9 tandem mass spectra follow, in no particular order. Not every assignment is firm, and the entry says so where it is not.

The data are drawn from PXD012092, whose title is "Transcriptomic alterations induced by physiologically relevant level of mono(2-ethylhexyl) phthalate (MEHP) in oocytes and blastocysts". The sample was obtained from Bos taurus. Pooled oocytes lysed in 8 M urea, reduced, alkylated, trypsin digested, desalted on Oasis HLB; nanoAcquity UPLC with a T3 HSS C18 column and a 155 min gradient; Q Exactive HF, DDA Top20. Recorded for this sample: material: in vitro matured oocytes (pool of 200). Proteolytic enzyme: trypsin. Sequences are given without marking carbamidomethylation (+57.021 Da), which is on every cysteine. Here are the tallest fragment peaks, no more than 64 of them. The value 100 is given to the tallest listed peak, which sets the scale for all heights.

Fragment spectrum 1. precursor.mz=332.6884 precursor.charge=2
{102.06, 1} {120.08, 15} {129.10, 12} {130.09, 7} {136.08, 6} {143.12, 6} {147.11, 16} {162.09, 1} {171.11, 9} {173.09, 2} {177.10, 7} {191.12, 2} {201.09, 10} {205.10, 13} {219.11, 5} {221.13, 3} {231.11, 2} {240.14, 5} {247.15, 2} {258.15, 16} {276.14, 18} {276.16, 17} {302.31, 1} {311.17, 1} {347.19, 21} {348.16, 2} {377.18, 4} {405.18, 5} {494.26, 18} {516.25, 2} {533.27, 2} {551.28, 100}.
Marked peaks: no ion series assigned
Suggested sequence: not identified

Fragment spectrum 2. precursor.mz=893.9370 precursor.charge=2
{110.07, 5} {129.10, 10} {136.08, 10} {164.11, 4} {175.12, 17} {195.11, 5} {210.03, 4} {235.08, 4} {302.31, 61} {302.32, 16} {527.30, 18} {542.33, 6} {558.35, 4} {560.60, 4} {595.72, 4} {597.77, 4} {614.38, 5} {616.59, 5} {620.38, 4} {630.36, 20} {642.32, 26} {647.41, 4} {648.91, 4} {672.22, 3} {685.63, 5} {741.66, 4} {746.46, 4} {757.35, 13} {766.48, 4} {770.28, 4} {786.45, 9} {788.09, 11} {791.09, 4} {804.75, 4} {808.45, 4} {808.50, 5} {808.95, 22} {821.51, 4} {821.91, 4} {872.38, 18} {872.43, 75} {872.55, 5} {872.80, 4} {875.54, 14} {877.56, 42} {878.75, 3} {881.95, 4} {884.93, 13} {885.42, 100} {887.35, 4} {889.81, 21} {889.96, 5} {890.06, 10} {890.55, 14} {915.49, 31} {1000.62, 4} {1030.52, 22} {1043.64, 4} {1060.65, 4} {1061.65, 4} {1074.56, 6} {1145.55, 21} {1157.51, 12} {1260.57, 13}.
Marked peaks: no ion series assigned
Suggested sequence: no peptide assigned

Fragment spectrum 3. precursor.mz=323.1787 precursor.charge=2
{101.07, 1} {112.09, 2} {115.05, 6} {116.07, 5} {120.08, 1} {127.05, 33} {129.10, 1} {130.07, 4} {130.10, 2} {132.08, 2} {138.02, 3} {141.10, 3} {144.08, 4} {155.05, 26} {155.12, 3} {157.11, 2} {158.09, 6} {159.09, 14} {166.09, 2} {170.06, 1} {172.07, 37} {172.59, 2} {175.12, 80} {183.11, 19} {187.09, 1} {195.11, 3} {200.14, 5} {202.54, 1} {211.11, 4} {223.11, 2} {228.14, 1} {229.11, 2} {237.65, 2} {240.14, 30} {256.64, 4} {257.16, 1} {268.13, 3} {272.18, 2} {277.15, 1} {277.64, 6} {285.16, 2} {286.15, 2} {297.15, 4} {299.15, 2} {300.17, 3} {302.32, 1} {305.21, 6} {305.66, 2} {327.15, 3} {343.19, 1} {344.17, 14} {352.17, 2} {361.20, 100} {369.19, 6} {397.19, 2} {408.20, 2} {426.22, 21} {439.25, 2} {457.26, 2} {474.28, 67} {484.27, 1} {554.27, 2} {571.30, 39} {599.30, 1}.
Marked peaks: no ion series assigned
Suggested sequence: not identified

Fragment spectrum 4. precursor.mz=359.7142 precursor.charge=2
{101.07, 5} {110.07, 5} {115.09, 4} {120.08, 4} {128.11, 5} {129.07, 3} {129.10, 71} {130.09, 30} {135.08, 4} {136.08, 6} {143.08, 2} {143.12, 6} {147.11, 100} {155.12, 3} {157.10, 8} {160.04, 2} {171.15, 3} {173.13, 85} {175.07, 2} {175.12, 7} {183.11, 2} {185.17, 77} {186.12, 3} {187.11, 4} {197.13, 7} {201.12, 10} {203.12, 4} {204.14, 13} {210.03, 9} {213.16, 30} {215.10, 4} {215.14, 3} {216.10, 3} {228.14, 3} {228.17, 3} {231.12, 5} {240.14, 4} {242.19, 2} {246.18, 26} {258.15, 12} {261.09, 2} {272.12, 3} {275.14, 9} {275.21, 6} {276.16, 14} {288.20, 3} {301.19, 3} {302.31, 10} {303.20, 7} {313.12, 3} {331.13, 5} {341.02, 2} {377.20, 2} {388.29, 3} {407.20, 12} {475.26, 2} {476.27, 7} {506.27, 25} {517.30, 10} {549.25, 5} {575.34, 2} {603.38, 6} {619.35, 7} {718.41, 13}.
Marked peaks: no ion series assigned
Suggested sequence: no reliable match

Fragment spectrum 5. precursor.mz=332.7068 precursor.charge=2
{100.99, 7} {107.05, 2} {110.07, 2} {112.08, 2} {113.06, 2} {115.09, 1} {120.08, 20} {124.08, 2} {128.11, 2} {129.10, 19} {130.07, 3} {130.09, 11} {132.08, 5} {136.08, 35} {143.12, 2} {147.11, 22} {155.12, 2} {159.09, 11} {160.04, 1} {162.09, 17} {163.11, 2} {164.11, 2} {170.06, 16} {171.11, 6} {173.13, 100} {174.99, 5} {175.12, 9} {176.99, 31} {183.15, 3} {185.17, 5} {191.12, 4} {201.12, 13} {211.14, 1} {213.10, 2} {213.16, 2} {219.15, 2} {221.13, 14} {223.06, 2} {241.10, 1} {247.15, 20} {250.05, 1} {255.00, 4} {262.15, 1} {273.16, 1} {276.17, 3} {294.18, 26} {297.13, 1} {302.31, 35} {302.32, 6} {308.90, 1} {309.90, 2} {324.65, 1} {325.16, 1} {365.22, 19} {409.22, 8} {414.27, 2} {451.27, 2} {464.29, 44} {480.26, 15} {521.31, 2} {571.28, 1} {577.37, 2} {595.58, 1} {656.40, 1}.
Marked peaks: no ion series assigned
Suggested sequence: unknown

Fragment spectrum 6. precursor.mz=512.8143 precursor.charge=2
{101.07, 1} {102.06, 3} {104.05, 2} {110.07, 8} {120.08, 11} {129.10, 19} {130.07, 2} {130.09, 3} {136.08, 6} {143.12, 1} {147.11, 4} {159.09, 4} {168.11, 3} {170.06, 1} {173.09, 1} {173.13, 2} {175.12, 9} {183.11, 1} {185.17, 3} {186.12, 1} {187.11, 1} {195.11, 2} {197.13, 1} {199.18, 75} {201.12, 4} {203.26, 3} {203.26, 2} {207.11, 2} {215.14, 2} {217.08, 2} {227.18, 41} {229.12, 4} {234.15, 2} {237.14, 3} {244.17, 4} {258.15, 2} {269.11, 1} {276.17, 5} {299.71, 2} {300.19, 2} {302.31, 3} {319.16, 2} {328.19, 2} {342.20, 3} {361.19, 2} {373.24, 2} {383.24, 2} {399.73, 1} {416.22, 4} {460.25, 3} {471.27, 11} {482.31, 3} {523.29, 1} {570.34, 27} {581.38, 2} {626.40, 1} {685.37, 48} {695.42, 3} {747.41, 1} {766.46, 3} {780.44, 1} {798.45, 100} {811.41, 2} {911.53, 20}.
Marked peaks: no ion series assigned
Suggested sequence: not identified

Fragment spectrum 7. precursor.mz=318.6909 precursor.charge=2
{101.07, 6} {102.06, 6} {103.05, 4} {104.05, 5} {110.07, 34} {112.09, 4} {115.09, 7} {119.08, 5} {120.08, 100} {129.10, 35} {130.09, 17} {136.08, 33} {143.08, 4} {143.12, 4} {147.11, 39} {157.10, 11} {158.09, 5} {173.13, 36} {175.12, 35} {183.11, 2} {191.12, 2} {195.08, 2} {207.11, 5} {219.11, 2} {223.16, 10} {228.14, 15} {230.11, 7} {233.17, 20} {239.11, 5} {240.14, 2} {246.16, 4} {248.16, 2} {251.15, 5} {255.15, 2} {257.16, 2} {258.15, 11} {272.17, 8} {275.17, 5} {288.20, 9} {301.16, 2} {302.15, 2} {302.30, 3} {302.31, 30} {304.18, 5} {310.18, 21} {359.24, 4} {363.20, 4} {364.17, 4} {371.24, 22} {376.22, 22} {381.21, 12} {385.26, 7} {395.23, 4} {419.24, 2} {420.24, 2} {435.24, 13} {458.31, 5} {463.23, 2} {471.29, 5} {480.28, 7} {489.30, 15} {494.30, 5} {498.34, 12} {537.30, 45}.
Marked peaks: no ion series assigned
Suggested sequence: no peptide assigned

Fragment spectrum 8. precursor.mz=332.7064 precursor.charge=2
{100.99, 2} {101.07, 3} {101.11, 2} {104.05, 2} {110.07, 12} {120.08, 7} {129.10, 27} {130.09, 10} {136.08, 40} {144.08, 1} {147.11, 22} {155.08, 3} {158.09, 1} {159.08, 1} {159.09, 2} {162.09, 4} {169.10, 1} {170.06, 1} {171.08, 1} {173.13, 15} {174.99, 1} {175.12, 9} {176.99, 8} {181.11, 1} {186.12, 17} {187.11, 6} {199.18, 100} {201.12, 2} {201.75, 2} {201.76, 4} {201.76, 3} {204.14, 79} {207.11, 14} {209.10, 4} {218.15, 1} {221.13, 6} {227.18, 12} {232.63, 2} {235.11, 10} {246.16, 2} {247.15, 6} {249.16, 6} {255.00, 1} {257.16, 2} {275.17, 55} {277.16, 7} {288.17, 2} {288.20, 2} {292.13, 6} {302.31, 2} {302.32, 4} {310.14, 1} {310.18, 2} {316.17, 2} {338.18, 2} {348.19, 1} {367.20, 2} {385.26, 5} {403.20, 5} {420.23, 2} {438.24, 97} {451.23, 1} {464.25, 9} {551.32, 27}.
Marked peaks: no ion series assigned
Suggested sequence: not identified

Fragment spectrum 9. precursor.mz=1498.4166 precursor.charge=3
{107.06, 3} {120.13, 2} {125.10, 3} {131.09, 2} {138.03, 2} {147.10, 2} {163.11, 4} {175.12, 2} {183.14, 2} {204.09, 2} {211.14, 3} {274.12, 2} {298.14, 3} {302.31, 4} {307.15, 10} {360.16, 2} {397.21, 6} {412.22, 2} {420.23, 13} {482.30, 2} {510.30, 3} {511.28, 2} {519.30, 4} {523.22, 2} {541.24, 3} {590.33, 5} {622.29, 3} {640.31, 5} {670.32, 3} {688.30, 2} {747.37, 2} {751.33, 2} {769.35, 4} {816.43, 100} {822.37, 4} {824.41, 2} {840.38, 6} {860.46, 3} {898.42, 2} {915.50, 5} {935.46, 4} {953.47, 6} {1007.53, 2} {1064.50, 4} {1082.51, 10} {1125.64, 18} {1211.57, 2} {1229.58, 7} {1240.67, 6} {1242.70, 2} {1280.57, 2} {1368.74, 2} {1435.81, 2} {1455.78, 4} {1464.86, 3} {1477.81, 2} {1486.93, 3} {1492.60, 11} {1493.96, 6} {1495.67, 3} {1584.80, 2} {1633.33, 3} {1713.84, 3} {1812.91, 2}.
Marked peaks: no ion series assigned
Suggested sequence: unidentified